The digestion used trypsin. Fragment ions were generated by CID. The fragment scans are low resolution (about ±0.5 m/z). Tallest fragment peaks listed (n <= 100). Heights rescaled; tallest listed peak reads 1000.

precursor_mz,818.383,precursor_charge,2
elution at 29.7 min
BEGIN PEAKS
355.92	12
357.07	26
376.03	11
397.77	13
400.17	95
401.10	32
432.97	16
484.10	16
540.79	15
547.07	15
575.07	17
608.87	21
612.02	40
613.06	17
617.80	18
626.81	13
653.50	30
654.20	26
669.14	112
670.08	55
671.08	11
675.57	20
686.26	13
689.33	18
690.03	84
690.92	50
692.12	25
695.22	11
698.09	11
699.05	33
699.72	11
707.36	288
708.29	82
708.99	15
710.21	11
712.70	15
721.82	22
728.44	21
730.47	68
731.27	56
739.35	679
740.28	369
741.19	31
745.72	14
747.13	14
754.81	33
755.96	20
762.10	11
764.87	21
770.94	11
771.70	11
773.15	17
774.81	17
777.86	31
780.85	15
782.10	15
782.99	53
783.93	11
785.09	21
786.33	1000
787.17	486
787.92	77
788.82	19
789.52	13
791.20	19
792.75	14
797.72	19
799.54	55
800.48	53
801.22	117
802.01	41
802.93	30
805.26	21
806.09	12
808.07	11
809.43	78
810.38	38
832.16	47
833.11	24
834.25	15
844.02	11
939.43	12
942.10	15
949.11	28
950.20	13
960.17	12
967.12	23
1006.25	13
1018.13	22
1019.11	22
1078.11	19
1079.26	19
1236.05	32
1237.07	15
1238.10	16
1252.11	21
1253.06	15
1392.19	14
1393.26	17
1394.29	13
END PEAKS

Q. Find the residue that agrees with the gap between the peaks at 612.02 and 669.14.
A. A residue mass of 57.02, that of glycine (G), matches the observed gap of 57.12.

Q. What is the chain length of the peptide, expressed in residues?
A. The peptide has 14 residues.

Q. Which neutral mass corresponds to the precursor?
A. Taking the proton mass 1.00728 off the m/z and then multiplying by 2 gives 1634.751 Da.

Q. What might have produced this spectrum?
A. SAPQSM[Oxidation]WYGPDRPK (high)

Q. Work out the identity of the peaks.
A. 400.17 y3, 612.02 y5, 669.14 y6, 832.16 y7, 739.35 y12^2+, 967.12 b8, 949.11 b8-H2O, 401.10 y3 iso1, 613.06 y5 iso1, 670.08 y6 iso1, 833.11 y7 iso1

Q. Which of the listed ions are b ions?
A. b8.

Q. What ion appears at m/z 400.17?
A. m/z 400.17 is due to y3, that is, the last 3 residues (RPK), charge 1+.

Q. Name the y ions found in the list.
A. y3, y5, y6, y7 and y12.